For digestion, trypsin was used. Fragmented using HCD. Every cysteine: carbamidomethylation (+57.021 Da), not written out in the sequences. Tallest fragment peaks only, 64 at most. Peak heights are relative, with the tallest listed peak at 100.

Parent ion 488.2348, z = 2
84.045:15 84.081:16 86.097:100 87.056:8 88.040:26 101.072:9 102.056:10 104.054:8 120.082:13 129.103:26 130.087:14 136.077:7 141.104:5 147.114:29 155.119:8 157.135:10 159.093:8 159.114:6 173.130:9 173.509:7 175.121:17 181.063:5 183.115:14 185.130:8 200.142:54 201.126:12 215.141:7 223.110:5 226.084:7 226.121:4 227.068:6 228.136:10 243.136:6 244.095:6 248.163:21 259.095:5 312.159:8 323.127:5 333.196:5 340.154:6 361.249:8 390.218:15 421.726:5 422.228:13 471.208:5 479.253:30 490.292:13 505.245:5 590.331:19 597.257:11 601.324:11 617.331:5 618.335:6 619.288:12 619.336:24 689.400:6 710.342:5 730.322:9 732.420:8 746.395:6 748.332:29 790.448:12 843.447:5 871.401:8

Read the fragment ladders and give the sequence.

With a charge of 2+, the precursor at m/z 488.2348 amounts to 974.455 Da as a neutral molecule.

y series | from C-terminus | start H2O + H+ (19.018):
y1 147.114: +128.096 = K
y2 333.196: +186.082 = W
y3 390.218: +57.022 = G
y4 505.245: +115.027 = D
y5 619.288: +114.043 = N
y6 748.332: +129.044 = E
From the end of the y ladder to the whole peptide (MH+): 227.13 = maybe A + R, or L/I + N, or Q + V; order not shown

That gives [227.13 Da]ENDGWK; these steps do not settle the rest.

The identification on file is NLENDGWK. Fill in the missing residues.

The gap of 227.13 is NL, calculated 227.127.
The peptide's calculated mass is 974.446 Da.

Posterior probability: 99%
Peak identities: 147.114: y1, 333.196: y2, 390.218: y3, 505.245: y4, 619.288: y5, 748.332: y6, 228.136: b2, 129.103: y1-18, 130.087: y1-17, 730.322: y6-18, 340.154: b3-17, 87.056: a1, 200.142: a2, 84.045: immonium E-18, 84.081: immonium K-17, 86.097: immonium L/I, 88.040: immonium D, 102.056: immonium E, 159.093: immonium W